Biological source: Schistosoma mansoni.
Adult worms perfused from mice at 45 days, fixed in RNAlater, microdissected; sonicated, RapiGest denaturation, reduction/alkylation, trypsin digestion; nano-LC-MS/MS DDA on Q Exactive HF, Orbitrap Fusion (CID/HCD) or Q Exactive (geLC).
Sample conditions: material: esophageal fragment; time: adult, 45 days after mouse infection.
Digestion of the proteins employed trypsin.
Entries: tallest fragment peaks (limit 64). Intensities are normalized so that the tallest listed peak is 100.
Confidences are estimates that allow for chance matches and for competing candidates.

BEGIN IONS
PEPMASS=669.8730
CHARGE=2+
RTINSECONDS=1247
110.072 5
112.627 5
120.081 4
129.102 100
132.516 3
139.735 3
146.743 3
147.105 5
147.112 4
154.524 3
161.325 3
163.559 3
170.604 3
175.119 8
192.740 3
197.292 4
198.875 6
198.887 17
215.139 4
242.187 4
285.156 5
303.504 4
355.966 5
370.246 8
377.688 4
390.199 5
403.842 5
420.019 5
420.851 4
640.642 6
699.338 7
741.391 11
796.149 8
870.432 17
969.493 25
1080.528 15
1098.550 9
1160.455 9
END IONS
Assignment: LKQVEHTLNEK
Confidence in the match: very high, 99%
Formula: C58H99N17O19 | Bonds covered: 6 of 10 | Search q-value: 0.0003 | Precursor neutral mass: 1337.731 Da
Peaks accounted for: y1 at 147.112, y3 at 390.199, y6 at 741.391, y7 at 870.432, y8 at 969.493, b2 at 242.187, b3 at 370.246, y1-H2O at 129.102, y9-NH3 at 1080.528, imm. H at 110.072